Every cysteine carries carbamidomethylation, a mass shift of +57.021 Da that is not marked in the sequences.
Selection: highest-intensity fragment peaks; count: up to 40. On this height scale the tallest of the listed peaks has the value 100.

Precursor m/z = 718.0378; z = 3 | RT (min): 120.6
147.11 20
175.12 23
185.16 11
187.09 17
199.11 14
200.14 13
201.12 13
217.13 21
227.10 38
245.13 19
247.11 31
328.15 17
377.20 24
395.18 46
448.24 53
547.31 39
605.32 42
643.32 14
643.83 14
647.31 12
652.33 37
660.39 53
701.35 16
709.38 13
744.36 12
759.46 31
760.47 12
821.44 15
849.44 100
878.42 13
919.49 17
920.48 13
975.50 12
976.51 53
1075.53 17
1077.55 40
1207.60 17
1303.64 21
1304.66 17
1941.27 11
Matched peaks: 147.11 [y1+]; 377.20 [y3+]; 448.24 [y4+]; 547.31 [y5+]; 660.39 [y6+]; 759.46 [y7+]; 919.49 [y8+]; 976.51 [y9+]; 1077.55 [y10+]; 1303.64 [y12+]; 652.33 [y12++]; 395.18 [b3+]; 605.32 [b5+]; 849.44 [b7+]; 1075.53 [b9+]; 643.32 [y12-H2O++]; 821.44 [a7+]; 199.11 [internal-PE-CO]; 217.13 [internal-PF-CO]; 227.10 [internal-PE]; 245.13 [internal-PF]; 328.15 [internal-PET]; 643.83 [y12-H2O++ isotope]
Top hit: WAHPIPFPETGCVLVATEK 0.99
Mods: only the fixed ones; Cleavages seen: 12 of 18; Observed mass: 2151.092 Da; Residues whose order the peaks leave open: W1-H3, P4-I5, P6-F7, P8-E9, T17-E18

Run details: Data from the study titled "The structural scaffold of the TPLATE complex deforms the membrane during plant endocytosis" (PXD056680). Sample origin: Arabidopsis thaliana. Peptides were generated by digestion with trypsin.